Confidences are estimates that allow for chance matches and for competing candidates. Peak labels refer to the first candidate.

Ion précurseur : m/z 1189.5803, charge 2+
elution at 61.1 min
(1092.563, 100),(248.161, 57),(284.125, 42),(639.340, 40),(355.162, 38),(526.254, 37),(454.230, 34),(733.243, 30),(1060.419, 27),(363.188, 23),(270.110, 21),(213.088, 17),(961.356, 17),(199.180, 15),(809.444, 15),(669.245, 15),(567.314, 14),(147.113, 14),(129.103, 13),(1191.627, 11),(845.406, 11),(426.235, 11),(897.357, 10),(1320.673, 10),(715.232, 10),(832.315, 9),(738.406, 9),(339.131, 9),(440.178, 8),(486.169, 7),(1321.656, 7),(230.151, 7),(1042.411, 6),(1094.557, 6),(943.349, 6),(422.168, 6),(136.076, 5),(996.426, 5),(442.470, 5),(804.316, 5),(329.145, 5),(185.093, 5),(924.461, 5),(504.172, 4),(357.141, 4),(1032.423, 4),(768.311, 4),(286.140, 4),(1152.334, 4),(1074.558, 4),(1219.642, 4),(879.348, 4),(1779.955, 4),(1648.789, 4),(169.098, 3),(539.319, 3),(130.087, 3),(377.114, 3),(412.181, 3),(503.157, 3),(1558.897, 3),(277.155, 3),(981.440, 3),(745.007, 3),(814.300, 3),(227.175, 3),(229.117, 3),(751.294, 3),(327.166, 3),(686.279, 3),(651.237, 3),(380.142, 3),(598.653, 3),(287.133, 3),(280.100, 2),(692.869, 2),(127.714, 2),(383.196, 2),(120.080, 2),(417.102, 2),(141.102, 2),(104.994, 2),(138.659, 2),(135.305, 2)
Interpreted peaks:
ion	m/z
y1	147.11
y2	248.16
y3	363.19
y4	526.25
y5	639.34
y6	738.41
y7	809.44
y8	924.46
y10	1092.56
y11	1191.63
y12	1320.67
b2	227.18
y1-H2O	129.10
y1-NH3	130.09
y2-H2O	230.15
y10-H2O	1074.56
a2	199.18
PA-CO internal	141.10
PA internal	169.10
PD-CO internal	185.09
PD internal	213.09
VE internal	229.12
PDG internal	270.11
LY internal	277.16
PAD internal	284.13
DAV internal	286.14
GGDV internal	329.15
PADA internal	355.16
PDGS internal	357.14
M(ox)GGD internal	377.11
LPDG internal	383.20
PADAV internal	454.23
PADAVL internal	567.31
Imm-Y	136.08
Putative peptide: LLPDGSM(ox)GGDVEVPADAVLYDTK
ID confidence: 99%
Calculated mass: 2377.1359 Da
Precursor error: +4.3 ppm
Matched intensity: 66%
Cleavages seen: 12 of 22
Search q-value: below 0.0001
Precursor neutral mass: 2377.146 Da
Stretches of unproven order: P3-V11, P14-A15

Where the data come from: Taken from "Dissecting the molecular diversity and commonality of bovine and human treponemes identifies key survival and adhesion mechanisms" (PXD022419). Recorded for this sample: material: cell pellet. Peptides were generated by digestion with trypsin. The data come from Q Exactive.